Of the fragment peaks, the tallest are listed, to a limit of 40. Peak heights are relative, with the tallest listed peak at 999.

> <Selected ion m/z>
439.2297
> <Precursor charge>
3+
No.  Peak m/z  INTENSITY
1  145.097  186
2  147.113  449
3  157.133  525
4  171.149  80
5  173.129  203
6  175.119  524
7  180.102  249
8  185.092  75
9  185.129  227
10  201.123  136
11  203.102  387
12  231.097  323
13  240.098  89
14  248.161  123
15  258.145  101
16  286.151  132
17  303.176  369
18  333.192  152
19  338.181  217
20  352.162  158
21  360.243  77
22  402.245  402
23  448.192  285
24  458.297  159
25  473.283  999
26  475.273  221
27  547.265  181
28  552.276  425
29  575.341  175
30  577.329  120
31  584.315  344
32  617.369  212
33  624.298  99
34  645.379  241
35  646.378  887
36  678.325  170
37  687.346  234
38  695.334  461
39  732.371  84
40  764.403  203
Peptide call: TVHVDYQAVQR
Est. probability: 99%
Error: -0.6 ppm
Bond coverage: 7 of 10
From protein: AP-1 complex subunit gamma (apg-1, Q8WQB3)
Order not shown by the fragments: T1-V2, V4-D5, Y6-Q7
Peak annotations:
473.283 → y4
175.119 → y1
552.276 → b5
402.245 → y3
303.176 → y2
584.315 → y5-NH3
338.181 → b3
764.403 → y6
173.129 → a2
352.162 → int(HVD)
201.123 → b2
286.151 → y2-NH3

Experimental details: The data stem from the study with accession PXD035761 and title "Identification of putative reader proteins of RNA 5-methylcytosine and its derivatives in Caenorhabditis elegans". Sample: Caenorhabditis elegans. The peptides result from digestion with trypsin. Note that the instrument was Q Exactive. Where isotope peaks gave a fragment's charge, it was converted to its singly charged m/z.